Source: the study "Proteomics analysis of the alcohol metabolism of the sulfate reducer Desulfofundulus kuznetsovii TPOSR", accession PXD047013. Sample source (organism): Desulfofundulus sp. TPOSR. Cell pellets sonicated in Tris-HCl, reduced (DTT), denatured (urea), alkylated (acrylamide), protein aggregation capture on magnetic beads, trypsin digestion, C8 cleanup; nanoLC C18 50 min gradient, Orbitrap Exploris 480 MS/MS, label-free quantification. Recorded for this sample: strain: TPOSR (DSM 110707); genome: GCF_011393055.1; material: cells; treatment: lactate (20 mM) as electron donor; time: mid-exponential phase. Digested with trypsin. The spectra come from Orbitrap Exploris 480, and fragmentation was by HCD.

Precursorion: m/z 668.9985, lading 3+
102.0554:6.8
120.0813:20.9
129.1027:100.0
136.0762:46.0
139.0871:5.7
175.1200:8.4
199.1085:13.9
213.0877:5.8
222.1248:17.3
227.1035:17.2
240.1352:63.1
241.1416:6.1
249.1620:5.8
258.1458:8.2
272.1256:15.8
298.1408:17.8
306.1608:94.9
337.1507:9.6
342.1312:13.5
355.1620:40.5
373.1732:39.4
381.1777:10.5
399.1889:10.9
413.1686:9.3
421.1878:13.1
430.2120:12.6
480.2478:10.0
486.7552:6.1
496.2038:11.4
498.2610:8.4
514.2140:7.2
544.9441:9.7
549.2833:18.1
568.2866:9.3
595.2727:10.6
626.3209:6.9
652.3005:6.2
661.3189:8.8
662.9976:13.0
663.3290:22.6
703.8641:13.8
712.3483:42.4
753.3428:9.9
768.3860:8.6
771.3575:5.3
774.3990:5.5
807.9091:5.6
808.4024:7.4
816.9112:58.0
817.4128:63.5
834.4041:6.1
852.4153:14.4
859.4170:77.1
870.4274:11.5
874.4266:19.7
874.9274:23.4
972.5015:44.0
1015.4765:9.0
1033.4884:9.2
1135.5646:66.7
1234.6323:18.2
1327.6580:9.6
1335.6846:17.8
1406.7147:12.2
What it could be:
1. EKDPEATVYIFYKDMR - 0.99
Mods: none
Theoretical neutral mass: 2003.9663 Da
Error: +3.7 ppm
Share of listed intensity explained: 81%
Bonds covered: 14 of 15
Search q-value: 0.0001
From protein: Putative adenylylsulfate reductase-associated electron transfer protein QmoB (SAMN02745219_03060, A0A1M6L585)
Position in protein: 330-345
Neutral mass: 2003.974 Da
Order taken from the database: E1-K2
Fragment annotation: a1 (102.0554) | F immonium (120.0813) | Y immonium (136.0762) | y1 (175.1200) | int(DP) (213.0877) | b4-NH3^2 (227.1035) | b2-H2O (240.1352) | b2 (258.1458) | int(PEA) (298.1408) | y2 (306.1608) | int(DPE) (342.1312) | b3-H2O (355.1620) | b3 (373.1732) | int(PEAT) (399.1889) | int(DPEA) (413.1686) | y3 (421.1878) | y6^2 (430.2120) | y7^2 (486.7552) | int(PEATV) (498.2610) | y13^3 (544.9441) | y4 (549.2833) | y8^2 (568.2866) | b6-H2O (652.3005) | int(PEATVY) (661.3189) | p-H2O^3 (662.9976) | p-NH3^3 (663.3290) | y11^2 (703.8641) | y5 (712.3483) | b7-H2O (753.3428) | y12^2 (768.3860) | b7 (771.3575) | y13-H2O^2 (807.9091) | y13-NH3^2 (808.4024) | y13^2 (816.9112) | y13^2 isotope (817.4128) | b8-H2O (852.4153) | y6 (859.4170) | b8 (870.4274) | y14^2 (874.4266) | y14^2 isotope (874.9274) | y7 (972.5015) | b9-H2O (1015.4765) | b9 (1033.4884) | y8 (1135.5646) | y9 (1234.6323) | y10 (1335.6846) | y11 (1406.7147)